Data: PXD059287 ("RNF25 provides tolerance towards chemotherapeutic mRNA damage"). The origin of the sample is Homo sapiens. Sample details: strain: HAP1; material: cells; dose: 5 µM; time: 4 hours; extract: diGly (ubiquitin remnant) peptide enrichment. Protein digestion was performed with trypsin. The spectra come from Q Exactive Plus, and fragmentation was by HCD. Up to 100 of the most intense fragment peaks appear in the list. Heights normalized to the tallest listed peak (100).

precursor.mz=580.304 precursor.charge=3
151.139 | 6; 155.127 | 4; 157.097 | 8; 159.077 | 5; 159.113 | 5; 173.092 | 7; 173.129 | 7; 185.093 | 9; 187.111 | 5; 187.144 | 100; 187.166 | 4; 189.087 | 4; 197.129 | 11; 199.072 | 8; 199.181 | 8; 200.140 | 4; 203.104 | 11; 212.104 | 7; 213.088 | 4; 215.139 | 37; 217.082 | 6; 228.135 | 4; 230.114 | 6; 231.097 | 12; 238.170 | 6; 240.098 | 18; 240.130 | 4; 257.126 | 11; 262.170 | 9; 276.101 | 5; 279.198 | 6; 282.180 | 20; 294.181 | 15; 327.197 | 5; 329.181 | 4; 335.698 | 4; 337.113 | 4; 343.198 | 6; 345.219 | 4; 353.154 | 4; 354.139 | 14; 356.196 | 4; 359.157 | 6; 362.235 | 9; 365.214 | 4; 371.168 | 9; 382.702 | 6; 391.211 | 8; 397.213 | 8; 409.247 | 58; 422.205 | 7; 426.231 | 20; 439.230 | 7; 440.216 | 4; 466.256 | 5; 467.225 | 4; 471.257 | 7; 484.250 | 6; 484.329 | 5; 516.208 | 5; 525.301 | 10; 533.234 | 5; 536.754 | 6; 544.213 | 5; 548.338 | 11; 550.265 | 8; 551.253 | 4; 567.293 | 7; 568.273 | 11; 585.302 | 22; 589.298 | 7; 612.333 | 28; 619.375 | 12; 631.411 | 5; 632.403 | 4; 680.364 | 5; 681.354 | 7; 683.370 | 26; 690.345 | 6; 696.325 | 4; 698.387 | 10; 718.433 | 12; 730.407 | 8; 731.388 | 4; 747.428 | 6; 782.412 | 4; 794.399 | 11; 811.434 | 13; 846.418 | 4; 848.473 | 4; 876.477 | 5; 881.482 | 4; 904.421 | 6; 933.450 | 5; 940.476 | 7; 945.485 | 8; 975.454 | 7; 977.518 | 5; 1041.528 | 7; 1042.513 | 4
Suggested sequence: TIQQNITEQASVM[Oxidation]QK[Label:2H(4)] [high, 99%]
PTMs: oxidation on M13 and a SILAC label on K15; Theoretical neutral mass: 1737.8869 Da; Share of listed intensity explained: 56%; Bonds covered: 13 of 14; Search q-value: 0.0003; Measured neutral mass: 1737.890 Da; Residues whose order the peaks leave open: T1-I2
Matched peaks: 187.144 a2, 215.139 b2, 612.333 y5, 683.370 y6, 585.302 b5, 426.231 y3, 811.434 y7, 619.375 y6-64, 231.097 int. TE, 548.338 y5-64, 203.104 int. TE-28, 794.399 y7-17, 568.273 b5-17, 257.126 int. QQ, 197.129 b2-18, 525.301 y4, 698.387 b6, 262.170 y2-17, 362.235 y3-64, 371.168 int. QQN, 397.213 y7-18(2+), 940.476 y8, 471.257 b4, 567.293 b5-18, 1041.528 y9, 681.354 b6-17, 151.139 y1, 343.198 b3, 747.428 y7-64, 359.157 int. TEQ, 484.250 int. IQQN, 279.198 y2, 690.345 y12-17(2+), 876.477 y8-64, 977.518 y9-64, 680.364 b6-18, 276.101 int. M[Oxidation]Q, 159.077 int. AS, 329.181 int. NIT, 213.088 int. TE-18, 200.140 int. NI-28, 782.412 b7-17, 356.196 int. QNI, 228.135 int. NI